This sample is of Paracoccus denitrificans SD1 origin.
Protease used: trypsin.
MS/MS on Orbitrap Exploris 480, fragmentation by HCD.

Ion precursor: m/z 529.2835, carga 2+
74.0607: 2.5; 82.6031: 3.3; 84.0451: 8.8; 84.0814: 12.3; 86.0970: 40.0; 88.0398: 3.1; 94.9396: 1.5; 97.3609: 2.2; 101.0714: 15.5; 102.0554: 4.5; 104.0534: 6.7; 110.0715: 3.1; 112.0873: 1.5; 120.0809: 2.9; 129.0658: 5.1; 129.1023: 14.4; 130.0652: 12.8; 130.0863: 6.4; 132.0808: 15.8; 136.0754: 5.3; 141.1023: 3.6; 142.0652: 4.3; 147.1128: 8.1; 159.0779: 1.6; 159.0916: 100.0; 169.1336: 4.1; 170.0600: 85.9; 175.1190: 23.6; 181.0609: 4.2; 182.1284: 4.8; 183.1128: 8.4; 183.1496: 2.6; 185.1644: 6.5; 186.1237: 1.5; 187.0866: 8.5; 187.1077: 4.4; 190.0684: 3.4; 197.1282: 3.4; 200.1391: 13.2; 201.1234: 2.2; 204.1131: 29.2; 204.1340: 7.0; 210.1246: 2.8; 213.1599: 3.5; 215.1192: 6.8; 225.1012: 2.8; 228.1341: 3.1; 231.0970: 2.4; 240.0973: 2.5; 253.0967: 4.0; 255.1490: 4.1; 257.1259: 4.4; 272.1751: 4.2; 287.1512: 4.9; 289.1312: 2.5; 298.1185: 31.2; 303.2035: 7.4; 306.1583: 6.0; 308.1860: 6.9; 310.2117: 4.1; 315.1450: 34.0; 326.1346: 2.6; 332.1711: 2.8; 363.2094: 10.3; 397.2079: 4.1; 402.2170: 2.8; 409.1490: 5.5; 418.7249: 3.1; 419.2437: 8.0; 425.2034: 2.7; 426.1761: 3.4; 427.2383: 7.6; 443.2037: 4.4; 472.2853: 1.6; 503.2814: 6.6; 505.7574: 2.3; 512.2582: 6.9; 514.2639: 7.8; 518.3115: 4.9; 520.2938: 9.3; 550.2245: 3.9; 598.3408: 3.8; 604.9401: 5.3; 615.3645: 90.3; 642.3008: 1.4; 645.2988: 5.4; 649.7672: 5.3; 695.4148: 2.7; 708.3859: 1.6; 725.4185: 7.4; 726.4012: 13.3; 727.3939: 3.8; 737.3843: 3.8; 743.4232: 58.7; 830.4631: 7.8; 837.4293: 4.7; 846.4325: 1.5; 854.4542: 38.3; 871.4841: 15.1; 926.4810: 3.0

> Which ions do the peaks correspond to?
immonium W	159.09
y5	615.36
y6	743.42
immonium L/I	86.10
y7-NH3	854.45
b2	315.15
b2-NH3	298.12
y1	175.12
immonium Q	101.07
y7	871.48
y6-NH3	726.40
immonium Q-NH3	84.05
y3	419.24
y5^2	308.19
immonium M	104.05
int VL-CO	185.16
y2	306.16
y4	518.31
a2	287.15
b3	443.20
int QQ	257.13
int PV-CO	169.13
int PVL	310.21
y5-NH3	598.34
int VL	213.16
int PV	197.13
b3-NH3	426.18
y3-NH3	402.22
y2-NH3	289.13
immonium R-NH3	112.09

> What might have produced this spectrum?
WQQPVLMR
Reliability: confident, 99%